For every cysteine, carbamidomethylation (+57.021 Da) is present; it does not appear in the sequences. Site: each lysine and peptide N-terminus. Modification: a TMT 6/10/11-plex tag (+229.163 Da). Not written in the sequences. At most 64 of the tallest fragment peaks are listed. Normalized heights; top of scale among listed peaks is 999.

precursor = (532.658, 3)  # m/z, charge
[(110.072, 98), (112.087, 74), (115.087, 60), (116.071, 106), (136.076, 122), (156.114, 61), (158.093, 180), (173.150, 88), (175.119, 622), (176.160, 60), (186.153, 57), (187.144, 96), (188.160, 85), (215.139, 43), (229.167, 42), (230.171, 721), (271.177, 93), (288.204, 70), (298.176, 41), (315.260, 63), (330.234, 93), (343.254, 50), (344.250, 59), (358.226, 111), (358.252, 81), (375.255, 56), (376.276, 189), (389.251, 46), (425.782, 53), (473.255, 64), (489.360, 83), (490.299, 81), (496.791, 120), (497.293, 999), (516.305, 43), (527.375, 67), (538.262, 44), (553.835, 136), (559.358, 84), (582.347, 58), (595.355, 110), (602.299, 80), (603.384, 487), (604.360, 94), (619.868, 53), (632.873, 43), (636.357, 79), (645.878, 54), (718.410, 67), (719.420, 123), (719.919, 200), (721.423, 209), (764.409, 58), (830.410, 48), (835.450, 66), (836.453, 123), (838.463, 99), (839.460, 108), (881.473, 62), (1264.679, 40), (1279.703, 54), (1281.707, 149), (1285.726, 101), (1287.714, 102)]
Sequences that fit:
* QKYDITTLR, 99%
Modified residues: only the fixed ones
Monoisotopic mass: 1594.9448 Da
Backbone bonds with an ion: 8 of 8
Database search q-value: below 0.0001
Organism: Mus musculus
Measured neutral mass: 1594.952 Da
Assignments:
b4 2+: 497.29
intact tag: 230.17
y1: 175.12
y5: 603.38
y1-NH3: 158.09
b5 2+: 553.84
Imm-Y: 136.08
b1: 358.23
b6-H2O 2+: 595.36
int(IT-CO): 187.14
b6 2+: 604.36
y2-NH3: 271.18
a1: 330.23
y4: 490.30
b2 2+: 358.25
int(KYD): 636.36
Imm-R-NH3: 112.09
y2: 288.20
y6: 718.41
y7: 881.47
b7-H2O 2+: 645.88
y8 2+: 619.87
y3: 389.25
int(IT): 215.14

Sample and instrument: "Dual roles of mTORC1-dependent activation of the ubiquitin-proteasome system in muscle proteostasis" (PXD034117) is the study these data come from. The sample comes from Mus musculus. Sample details: material: skeletal muscle. Proteolysis was carried out with trypsin. Acquisition instrument: Q Exactive HF.